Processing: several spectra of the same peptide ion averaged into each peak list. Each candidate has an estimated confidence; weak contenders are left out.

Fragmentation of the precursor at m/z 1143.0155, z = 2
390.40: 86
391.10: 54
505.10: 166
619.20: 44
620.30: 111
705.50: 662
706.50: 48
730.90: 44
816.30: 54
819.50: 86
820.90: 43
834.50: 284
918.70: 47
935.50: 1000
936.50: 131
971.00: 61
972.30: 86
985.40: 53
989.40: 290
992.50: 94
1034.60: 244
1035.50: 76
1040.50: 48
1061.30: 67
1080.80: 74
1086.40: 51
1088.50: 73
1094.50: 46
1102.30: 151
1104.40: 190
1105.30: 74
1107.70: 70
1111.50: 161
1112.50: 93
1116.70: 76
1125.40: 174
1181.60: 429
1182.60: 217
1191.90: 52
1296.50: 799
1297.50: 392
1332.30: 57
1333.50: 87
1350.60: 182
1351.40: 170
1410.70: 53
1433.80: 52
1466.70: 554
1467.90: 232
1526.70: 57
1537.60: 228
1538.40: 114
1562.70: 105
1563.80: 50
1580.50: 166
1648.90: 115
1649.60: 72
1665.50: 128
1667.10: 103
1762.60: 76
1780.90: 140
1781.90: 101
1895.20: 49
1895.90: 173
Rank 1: M(ox)EIDDQAGIDFVTESINSER (0.99)
PTMs: oxidation on M1; Formula: C94H149N25O39S; Bond coverage: 11 of 19; Source protein: Transcriptional protein swt1 (swt1, Q9P7J1)
Peaks accounted for: y3 (391.10), y7 (834.50), y8 (935.50), y9 (1034.60), y10 (1181.60), y11 (1296.50), y13 (1466.70), y14 (1537.60), y17 (1895.90), b3 (390.40), b5 (620.30), b7 (819.50), b9 (989.40), b10 (1104.40), b12 (1350.60), b14 (1580.50), y7-H2O (816.30), y15-NH3 (1648.90), b9-NH3 (972.30), b10-H2O (1086.40), b12-NH3 (1333.50), b13-H2O (1433.80), b14-H2O (1562.70), b15-H2O (1649.60), b4 or y4 (505.10), y6 or y12^2+ (705.50), y16 or b16 (1780.90), y8 13C (936.50), y9 13C (1035.50), b10 13C (1105.30), y10 13C (1182.60), y11 13C (1297.50), b12 13C (1351.40), y14 13C (1538.40)

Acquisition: Organism: Schizosaccharomyces pombe. Note that fragmentation was by CID. The fragment scans are low resolution (about ±0.5 m/z).